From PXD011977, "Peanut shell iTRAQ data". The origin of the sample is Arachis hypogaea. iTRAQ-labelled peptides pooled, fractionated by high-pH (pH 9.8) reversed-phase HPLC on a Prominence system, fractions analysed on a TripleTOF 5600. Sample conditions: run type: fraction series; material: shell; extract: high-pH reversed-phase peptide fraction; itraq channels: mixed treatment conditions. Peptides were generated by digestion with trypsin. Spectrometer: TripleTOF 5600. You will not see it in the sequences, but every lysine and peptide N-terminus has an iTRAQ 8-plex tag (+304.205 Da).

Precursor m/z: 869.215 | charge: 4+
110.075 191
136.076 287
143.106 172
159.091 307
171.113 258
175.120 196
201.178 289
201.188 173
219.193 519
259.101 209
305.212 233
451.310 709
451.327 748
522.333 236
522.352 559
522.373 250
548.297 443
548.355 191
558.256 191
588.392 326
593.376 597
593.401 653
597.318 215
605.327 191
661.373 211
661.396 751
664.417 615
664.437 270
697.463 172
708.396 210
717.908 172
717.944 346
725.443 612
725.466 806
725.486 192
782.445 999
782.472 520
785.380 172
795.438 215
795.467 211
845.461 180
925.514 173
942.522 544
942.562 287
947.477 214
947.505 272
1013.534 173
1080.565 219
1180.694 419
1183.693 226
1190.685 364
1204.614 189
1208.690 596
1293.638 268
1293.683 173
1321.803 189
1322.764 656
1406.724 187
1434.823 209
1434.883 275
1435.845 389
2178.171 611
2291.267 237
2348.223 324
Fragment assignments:
* 171.113 = int(GI)
* 305.212 = tag ion
* 451.310 = y1+
* 522.352 = y2+
* 558.256 = int(PTSGNT)
* 588.392 = b3+
* 593.401 = y3+
* 661.396 = b10++
* 664.437 = y4+
* 717.944 = b11++
* 725.466 = b4+
* 782.445 = b12++
* 795.467 = y5+
* 925.514 = y6-NH3+
* 942.522 = y6+
* 947.505 = y17-NH3++
* 1080.565 = b19-H2O++
* 1183.693 = y9+
* 1190.685 = b9-H2O+
* 1208.690 = b9+
* 1321.803 = b10+
* 1434.883 = b11+
* 2178.171 = b19+
* 2291.267 = b20+
Likeliest peptide: GLIHPGESILIEPTSGNTGIGLAFMAAAK (near certain, 99%)
Modifications: only the fixed ones
Theoretical neutral mass: 3472.9213 Da
Matched intensity: 46%
Backbone bonds with an ion: 14 of 28
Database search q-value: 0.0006
Observed mass: 3472.831 Da
Order not fixed by the main ion series: G1-I3, P5-I9, P13-G19, G21-A23